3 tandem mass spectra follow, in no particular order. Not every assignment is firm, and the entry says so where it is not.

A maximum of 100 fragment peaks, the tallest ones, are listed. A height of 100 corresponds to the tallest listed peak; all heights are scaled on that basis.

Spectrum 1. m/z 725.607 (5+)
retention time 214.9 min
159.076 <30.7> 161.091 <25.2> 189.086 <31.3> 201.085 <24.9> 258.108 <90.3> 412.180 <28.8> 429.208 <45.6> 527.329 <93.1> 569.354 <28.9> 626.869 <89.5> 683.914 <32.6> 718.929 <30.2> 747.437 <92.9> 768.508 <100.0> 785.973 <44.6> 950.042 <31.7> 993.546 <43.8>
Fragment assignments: 159.076 is b2+, 201.085 is internal-AE, 258.108 is internal-AEG, 412.180 is b5-NH3+, 429.208 is b5+, 527.329 is y5+, 569.354 is y11++, 626.869 is y12++, 718.929 is y14++, 747.437 is y15++, 768.508 is y7+
Proposed sequence: SAGNVILVIDEVHTLIGAGAAEGAIDAANILKPALAR, probability 60%

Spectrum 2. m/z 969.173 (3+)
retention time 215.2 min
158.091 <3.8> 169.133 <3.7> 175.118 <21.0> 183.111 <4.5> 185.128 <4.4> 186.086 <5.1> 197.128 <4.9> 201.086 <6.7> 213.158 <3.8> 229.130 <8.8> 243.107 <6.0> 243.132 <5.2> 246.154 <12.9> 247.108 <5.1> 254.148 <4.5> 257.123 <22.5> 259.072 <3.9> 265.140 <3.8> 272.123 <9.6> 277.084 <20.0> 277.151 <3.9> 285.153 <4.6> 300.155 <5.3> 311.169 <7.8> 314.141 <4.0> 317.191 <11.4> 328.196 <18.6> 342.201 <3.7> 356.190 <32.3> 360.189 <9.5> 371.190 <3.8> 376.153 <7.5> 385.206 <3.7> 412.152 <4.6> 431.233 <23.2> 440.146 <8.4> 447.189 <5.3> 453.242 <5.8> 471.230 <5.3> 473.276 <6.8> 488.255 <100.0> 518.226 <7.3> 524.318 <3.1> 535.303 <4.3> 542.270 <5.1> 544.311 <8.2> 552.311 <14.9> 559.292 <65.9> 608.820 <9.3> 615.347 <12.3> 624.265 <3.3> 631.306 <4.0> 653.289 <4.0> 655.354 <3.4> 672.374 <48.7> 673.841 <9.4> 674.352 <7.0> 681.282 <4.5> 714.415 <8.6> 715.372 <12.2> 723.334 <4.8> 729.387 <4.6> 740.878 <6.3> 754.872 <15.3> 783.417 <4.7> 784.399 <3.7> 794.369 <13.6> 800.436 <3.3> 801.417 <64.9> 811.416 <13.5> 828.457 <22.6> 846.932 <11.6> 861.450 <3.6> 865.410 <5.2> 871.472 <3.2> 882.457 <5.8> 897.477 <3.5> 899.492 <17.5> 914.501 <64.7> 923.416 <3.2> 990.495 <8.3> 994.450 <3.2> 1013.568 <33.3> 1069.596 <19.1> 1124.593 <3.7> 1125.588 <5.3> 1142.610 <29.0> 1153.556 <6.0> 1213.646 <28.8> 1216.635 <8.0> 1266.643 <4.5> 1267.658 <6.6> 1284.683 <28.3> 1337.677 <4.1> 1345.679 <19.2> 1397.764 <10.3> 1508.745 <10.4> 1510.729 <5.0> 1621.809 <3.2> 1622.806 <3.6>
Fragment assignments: 158.091 is y1-NH3+, 169.133 is internal-PV-CO, 175.118 is y1+, 185.128 is internal-LA, 186.086 is internal-NA, 197.128 is internal-PV, 201.086 is internal-AE, 213.158 is internal-VL, 229.130 is y2-NH3+, 243.107 is internal-AGN, 243.132 is internal-LE, 246.154 is y2+, 247.108 is internal-VM[Oxidation], 257.123 is internal-NAA, 259.072 is internal-M[Oxidation]E-H2O, 272.123 is internal-AAE, 277.084 is internal-M[Oxidation]E, 277.151 is internal-YL, 285.153 is b4+, 300.155 is internal-AEV, 317.191 is y3+, 328.196 is a5+, 342.201 is internal-EVL, 356.190 is b5+, 360.189 is internal-PVY, 371.190 is internal-AAEV, 376.153 is internal-VM[Oxidation]E, 385.206 is internal-LAAE, 431.233 is y4+, 440.146 is internal-M[Oxidation]EY, 447.189 is internal-AVM[Oxidation]E, 453.242 is b6+, 471.230 is y5-NH3+, 473.276 is internal-PVYL, 488.255 is y5+, 524.318 is a7+, 542.270 is y6-NH3+, 544.311 is internal-PVYLA, 552.311 is b7+, 559.292 is y6+, 615.347 is internal-PVYLAA, 655.354 is y7-NH3+, 672.374 is y7+, 715.372 is b8+, 801.417 is y8+, 828.457 is b9+, 897.477 is y9-NH3+, 899.492 is b10+, 914.501 is y9+, 1013.568 is y10+, 1069.596 is b12+, 1124.593 is y11-H2O+, 1125.588 is y11-NH3+, 1142.610 is y11+, 1213.646 is y12+, 1216.635 is b13+, 1266.643 is y24-H2O++, 1267.658 is y13-NH3+, 1284.683 is y13+, 1345.679 is b14+, 1397.764 is y14+, 1508.745 is b15+, 1621.809 is b16+, 1622.806 is b16+ M+1
Proposed sequence: VGAGAPVYLAAVM[Oxidation]EYLAAEVLELAGNAAR, probability 99%
Modifications: oxidation on M13
Calculated monoisotopic mass: 2904.5055 Da

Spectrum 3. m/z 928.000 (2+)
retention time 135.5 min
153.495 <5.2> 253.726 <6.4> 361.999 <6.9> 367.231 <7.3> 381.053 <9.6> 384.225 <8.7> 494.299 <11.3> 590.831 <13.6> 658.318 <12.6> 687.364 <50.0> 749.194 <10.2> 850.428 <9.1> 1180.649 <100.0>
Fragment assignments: 384.225 is b4+, 494.299 is internal-PPTVV, 590.831 is y12++, 658.318 is b6-NH3+, 687.364 is y7+, 1180.649 is y12+
Proposed sequence: VGINYQPPTVVPGSDLAK, probability 60%

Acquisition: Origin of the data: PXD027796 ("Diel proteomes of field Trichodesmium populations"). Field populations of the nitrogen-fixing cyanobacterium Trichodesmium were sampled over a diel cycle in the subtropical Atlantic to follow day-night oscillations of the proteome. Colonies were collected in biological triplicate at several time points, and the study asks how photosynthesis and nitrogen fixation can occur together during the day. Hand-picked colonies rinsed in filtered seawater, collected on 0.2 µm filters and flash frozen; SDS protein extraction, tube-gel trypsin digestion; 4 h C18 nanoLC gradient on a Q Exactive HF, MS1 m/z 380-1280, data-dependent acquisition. Experimental condition: organism: Trichodesmium; material: colonies of mixed morphology; setting: open ocean surface, subtropical Atlantic; extract: SDS protein extract, tryptic digest. Enzymatic digestion was performed using trypsin. The spectra were recorded on Q Exactive HF.